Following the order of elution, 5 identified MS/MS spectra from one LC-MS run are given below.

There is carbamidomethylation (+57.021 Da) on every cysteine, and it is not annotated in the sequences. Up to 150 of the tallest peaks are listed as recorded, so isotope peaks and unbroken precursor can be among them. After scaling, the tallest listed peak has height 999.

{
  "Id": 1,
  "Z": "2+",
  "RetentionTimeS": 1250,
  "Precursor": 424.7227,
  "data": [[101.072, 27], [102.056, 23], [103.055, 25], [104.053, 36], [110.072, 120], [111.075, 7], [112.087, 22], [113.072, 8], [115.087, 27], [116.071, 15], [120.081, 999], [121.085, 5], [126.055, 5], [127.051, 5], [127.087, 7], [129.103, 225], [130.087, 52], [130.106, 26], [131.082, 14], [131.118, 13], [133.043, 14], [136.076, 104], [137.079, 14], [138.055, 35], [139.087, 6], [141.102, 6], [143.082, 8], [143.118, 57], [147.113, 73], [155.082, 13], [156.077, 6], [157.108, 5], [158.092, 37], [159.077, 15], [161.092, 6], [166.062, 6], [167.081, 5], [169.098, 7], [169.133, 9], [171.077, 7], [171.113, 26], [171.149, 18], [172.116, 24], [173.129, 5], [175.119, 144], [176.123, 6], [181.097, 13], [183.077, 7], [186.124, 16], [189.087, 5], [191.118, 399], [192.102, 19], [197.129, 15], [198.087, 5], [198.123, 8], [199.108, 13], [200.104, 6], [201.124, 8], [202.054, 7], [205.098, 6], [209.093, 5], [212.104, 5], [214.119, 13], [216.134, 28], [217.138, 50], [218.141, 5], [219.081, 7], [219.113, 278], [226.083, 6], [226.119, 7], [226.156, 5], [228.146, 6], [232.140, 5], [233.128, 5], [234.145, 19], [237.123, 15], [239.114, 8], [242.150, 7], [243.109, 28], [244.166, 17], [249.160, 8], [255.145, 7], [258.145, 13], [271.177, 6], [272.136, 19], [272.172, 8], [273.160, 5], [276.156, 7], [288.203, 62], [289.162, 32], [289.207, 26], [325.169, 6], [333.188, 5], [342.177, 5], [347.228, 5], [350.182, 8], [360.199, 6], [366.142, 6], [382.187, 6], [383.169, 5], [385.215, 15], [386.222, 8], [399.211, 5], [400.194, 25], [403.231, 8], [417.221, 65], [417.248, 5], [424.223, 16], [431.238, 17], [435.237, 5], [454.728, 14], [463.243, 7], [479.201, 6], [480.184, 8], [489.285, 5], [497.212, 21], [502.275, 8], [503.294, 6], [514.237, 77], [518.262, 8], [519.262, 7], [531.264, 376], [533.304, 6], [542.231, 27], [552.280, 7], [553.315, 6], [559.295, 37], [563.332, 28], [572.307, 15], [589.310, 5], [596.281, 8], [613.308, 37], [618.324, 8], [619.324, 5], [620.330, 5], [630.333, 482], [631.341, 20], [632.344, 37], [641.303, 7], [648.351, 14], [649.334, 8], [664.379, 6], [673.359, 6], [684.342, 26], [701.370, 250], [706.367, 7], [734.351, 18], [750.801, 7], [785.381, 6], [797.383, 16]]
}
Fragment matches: 101.072 imm(Q); 112.087 imm(R-NH3); 120.081 imm(F); 121.085 imm(F)+i; 143.118 int(AV-CO); 157.108 y1-H2O; 158.092 y1-NH3; 171.113 int(AV); 175.119 y1; 176.123 y1+i; 186.124 int(VN-CO); 191.118 a2; 214.119 int(VN); 219.113 b2; 243.109 int(NQ); 272.136 y2-NH3; 289.162 y2; 342.177 int(VNQ); 399.211 y3-H2O; 400.194 y3-NH3; 417.221 y3; 514.237 y4-NH3; 531.264 y4; 613.308 y5-NH3; 630.333 y5; 631.341 y5+i; 684.342 y6-NH3; 701.370 y6
Peptide call: FAVNQNR (near certain, 99%)
Share of listed intensity explained: 64%
Residues whose order the peaks leave open: none

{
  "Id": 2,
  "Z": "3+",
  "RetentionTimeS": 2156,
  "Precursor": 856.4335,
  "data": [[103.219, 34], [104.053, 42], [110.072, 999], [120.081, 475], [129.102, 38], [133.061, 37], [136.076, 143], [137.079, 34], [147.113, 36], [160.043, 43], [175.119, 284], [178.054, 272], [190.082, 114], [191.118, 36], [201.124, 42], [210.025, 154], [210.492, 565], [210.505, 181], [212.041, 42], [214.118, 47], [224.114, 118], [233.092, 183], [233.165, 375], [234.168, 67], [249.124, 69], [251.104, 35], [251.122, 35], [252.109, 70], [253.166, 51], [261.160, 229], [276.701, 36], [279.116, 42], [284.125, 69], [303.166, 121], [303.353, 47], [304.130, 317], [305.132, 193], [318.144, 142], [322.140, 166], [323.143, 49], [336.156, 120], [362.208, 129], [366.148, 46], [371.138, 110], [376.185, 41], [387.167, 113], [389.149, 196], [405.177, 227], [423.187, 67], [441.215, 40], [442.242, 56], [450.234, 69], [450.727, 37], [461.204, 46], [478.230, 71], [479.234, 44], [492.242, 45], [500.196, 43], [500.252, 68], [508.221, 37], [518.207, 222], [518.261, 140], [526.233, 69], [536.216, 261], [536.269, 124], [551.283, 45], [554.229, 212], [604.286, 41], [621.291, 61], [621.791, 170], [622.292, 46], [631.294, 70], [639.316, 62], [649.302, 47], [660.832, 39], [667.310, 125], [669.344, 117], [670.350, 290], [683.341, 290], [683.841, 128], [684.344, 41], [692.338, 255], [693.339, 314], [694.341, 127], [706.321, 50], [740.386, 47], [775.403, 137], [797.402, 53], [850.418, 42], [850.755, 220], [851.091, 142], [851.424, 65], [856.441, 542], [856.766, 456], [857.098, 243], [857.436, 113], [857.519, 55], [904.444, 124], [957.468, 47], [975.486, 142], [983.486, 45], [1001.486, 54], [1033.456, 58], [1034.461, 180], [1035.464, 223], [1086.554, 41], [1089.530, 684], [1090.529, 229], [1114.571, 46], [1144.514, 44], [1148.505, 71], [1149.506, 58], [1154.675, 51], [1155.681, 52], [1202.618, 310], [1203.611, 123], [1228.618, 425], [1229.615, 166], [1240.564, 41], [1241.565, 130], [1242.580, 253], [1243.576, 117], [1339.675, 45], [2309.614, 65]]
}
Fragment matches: 110.072 imm(H); 175.119 y1; 253.166 b2-NH3; 442.242 b4; 450.727 b8(2+); 479.234 int(NHIN); 492.242 b9-H2O(2+); 536.269 y10-H2O(2+); 670.350 b6; 683.341 b12(2+); 683.841 b12(2+)+i; 684.344 b12(2+)+2i; 775.403 y7; 850.418 precursor-H2O(3+); 850.755 precursor-NH3(3+); 851.091 precursor-NH3(3+)+i; 851.424 precursor-NH3(3+)+2i; 904.444 y8; 957.468 y9-H2O; 975.486 y9; 983.486 b9-H2O; 1001.486 b9; 1089.530 y10; 1090.529 y10+i; 1114.571 b10; 1202.618 y11; 1203.611 y11+i; 1228.618 b11; 1229.615 b11+i; 1339.675 y12
Peptide call: LRGDLDTETLNHINAENSAQSLR (near certain, 99%)
Share of listed intensity explained: 32%
Residues whose order the peaks leave open: L1-D4, L5-D6, T7-E8, N17-L22

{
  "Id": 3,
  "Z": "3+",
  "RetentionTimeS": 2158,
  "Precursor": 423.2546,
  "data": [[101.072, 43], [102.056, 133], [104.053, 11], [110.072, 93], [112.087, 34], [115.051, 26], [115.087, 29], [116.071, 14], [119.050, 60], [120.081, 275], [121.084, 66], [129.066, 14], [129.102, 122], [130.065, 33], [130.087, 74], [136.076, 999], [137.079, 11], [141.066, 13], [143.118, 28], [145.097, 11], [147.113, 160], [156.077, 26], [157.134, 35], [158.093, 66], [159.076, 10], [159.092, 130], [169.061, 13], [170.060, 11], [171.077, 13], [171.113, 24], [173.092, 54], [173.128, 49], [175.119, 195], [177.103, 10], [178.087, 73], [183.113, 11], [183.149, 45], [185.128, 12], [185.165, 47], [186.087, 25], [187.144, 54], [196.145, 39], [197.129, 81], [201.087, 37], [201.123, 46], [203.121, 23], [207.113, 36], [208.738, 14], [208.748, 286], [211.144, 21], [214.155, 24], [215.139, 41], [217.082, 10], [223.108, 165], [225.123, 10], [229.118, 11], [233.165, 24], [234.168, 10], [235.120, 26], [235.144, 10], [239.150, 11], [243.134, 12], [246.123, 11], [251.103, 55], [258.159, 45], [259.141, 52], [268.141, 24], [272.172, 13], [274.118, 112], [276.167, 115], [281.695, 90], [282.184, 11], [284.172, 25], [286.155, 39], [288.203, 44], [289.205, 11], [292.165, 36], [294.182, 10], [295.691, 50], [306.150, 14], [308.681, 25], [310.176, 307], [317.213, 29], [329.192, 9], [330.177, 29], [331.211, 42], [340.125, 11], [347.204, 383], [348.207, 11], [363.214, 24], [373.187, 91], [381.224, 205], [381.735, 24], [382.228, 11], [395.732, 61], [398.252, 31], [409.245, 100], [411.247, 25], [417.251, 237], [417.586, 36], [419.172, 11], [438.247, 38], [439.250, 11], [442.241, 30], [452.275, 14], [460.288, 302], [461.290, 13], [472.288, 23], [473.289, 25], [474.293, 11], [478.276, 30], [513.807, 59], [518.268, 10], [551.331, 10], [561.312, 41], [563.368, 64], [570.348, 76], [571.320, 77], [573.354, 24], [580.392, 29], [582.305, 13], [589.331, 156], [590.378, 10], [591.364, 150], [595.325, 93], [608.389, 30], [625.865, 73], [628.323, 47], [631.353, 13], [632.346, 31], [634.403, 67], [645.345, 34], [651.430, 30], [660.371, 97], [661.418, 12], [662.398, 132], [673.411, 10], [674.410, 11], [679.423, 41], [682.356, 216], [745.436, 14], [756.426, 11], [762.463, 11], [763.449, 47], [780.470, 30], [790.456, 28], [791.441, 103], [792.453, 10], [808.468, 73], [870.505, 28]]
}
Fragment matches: 101.072 a1; 102.056 imm(E); 112.087 imm(R-NH3); 158.093 y1-NH3; 175.119 y1; 214.155 a2; 225.123 b2-NH3; 239.150 b4-H2O(2+); 258.159 y2-H2O; 259.141 y2-NH3; 276.167 y2; 295.691 b5-H2O(2+); 329.192 y3-H2O; 330.177 y3-NH3; 331.211 b6-H2O(2+); 347.204 y3; 348.207 y3+i; 381.224 b3-NH3; 382.228 b3-NH3+i; 395.732 b7-H2O(2+); 398.252 b3; 417.251 precursor-H2O(3+); 417.586 precursor-H2O(3+)+i; 452.275 b8-H2O(2+); 460.288 y4; 461.290 y4+i; 478.276 b4-NH3; 513.807 y9(2+); 570.348 y10(2+); 571.320 y5-H2O; 580.392 a5; 589.331 y5; 590.378 b5-H2O; 591.364 b5-NH3; 608.389 b5; 651.430 a6; 660.371 y6; 661.418 b6-H2O; 662.398 b6-NH3; 679.423 b6; 756.426 y7-NH3; 780.470 a7; 790.456 b7-H2O; 791.441 b7-NH3; 808.468 b7; 870.505 y8
Peptide call: QLRPLAELATR (near certain, 99%)
Share of listed intensity explained: 37%
Residues whose order the peaks leave open: P4-L5

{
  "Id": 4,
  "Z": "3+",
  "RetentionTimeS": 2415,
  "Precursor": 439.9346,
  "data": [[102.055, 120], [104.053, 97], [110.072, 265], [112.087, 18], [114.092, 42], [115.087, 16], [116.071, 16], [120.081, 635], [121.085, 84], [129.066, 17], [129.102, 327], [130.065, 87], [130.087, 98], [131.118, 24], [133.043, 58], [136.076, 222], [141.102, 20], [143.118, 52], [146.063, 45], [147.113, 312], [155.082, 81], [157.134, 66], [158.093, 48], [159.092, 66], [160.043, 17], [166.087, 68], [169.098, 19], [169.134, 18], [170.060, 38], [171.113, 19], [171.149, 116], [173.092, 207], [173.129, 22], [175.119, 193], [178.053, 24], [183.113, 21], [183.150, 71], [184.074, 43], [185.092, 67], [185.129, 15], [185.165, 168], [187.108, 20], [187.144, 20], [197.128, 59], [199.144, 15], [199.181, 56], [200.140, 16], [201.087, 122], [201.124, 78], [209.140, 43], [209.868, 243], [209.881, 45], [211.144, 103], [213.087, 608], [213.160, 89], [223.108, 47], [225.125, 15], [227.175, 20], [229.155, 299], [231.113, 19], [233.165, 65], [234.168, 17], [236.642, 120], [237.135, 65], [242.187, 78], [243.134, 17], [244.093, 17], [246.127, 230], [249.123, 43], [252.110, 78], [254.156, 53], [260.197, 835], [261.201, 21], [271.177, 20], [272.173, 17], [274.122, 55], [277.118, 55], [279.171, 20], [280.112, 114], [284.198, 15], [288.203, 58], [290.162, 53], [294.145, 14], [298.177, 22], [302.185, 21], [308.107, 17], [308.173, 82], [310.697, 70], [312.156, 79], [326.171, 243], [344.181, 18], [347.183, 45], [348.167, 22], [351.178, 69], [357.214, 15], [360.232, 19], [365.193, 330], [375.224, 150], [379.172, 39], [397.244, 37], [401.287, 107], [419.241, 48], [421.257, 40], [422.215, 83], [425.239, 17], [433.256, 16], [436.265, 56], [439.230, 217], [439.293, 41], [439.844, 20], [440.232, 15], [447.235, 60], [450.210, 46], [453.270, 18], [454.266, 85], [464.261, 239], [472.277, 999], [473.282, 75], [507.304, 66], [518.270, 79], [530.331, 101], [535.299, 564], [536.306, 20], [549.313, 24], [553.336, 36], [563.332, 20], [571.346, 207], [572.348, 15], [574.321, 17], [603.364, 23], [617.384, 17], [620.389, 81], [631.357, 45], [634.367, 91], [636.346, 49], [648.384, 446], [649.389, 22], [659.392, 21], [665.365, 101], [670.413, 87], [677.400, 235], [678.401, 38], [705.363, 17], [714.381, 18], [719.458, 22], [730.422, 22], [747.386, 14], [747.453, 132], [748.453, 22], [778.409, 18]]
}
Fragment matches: 110.072 imm(H); 129.102 y1-H2O; 130.087 y1-NH3; 143.118 int(VA-CO); 147.113 y1; 157.134 int(AI-CO); 169.134 int(VP-CO); 171.113 int(VA); 171.149 int(VV-CO); 185.092 int(PD-CO); 185.129 int(AI); 185.165 int(IV-CO); 197.128 int(VP); 199.144 int(VV); 200.140 a2; 209.140 int(HV-CO); 213.087 int(PD); 213.160 int(IV); 236.642 y4(2+); 237.135 int(HV); 242.187 y2-H2O; 252.110 int(NH); 260.197 y2; 261.201 y2+i; 284.198 int(VAI); 308.173 int(HVA); 312.156 int(VPD); 326.171 int(PDL); 347.183 b3-H2O; 348.167 b3-NH3; 351.178 int(NHV); 357.214 y3-H2O; 365.193 b3; 375.224 y3; 421.257 int(HVAI); 422.215 int(NHVA); 425.239 int(VPDL); 436.265 a4; 447.235 b4-NH3; 454.266 y4-H2O; 464.261 b4; 472.277 y4; 473.282 y4+i; 507.304 a5; 518.270 b5-NH3; 535.299 b5; 536.306 b5+i; 553.336 y5-H2O; 571.346 y5; 572.348 y5+i; 620.389 a6; 631.357 b6-NH3; 648.384 b6; 649.389 b6+i; 670.413 y6; 719.458 a7; 730.422 b7-NH3; 747.453 b7; 748.453 b7+i
Peptide call: LNHVAIVVPDLK (near certain, 99%)
Share of listed intensity explained: 58%
Source protein: Methylmalonyl-CoA epimerase, mitochondrial (BOX15_Mlig004497g1, A0A267EKD3)
Location: 51-62
Protein's organism: Macrostomum lignano
Residues whose order the peaks leave open: L1-H3

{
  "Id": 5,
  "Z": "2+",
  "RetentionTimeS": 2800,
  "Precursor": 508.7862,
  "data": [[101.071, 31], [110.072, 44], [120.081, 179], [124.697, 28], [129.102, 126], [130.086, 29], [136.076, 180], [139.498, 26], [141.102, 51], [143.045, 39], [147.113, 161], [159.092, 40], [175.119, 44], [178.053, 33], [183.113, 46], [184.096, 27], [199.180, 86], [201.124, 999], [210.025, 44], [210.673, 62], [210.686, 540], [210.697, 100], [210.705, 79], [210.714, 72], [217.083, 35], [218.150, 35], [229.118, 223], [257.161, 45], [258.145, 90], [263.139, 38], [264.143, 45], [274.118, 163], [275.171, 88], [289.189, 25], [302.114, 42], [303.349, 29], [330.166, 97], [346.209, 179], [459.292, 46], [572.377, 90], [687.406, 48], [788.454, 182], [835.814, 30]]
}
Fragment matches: 101.071 imm(Q); 129.102 y1-H2O; 130.086 y1-NH3; 147.113 y1; 201.124 a2; 217.083 int(TD); 229.118 b2; 257.161 y2-H2O; 258.145 y2-NH3; 275.171 y2; 330.166 b3; 346.209 y3; 459.292 y4; 572.377 y5; 687.406 y6; 788.454 y7
Peptide call: DLTDLLAQK (near certain, 99%)
Share of listed intensity explained: 54%
Residues whose order the peaks leave open: D1-L2

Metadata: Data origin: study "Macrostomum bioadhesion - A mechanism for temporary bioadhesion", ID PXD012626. The analysed material came from Macrostomum lignano. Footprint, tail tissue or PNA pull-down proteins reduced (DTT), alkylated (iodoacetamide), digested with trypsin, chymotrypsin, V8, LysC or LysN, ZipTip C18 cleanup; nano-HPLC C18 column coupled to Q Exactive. Proteolysis was carried out with trypsin. Mass spectrometer Q Exactive, fragmentation HCD.